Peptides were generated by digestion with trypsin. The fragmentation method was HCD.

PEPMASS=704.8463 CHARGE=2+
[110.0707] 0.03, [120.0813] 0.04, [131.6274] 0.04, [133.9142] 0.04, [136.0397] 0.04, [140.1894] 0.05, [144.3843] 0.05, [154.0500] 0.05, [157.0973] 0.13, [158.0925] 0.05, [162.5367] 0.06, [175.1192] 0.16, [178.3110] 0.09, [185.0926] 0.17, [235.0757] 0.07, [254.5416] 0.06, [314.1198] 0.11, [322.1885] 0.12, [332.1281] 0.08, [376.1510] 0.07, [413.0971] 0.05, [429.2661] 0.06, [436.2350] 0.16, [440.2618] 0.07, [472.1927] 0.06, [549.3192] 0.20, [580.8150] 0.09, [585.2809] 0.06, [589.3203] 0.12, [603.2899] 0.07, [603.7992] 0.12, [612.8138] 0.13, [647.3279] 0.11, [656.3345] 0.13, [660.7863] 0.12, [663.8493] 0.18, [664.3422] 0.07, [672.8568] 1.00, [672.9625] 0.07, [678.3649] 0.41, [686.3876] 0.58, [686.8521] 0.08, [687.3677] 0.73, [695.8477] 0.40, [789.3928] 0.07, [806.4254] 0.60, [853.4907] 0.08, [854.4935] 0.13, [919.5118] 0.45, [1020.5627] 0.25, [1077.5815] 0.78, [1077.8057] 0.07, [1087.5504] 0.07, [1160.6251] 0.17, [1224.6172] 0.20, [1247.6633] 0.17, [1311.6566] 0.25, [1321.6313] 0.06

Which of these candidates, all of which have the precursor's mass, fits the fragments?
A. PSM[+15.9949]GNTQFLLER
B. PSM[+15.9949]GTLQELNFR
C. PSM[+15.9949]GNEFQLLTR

Choice B, PSM[+15.9949]GTLQELNFR. Count of matched b and y ions: 9 for A, 16 for B and 9 for C.

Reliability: confident, 99%
Ion assignments: parent-CH4SO^2+ at 672.86; y9 at 1077.58; y6 at 806.43; y7 at 919.51; y5 at 678.36; parent-H2O^2+ at 695.85; y11 at 1311.66; y8 at 1020.56; y10 at 1224.62; y4 at 549.32; y10-CH4SO at 1160.63; b2 at 185.09; y1 at 175.12; y3 at 436.24; y11^2+ at 656.33; a2 at 157.10; y10^2+ at 612.81; y2 at 322.19; y10-H2O^2+ at 603.80; b3-H2O at 314.12; y11-H2O^2+ at 647.33; y10-CH4SO^2+ at 580.82; b3 at 332.13; y6-NH3 at 789.39; SM[+15.9949] internal at 235.08; b6 at 603.29; b5-H2O at 472.19; b6-H2O at 585.28; y1-NH3 at 158.09; immonium F at 120.08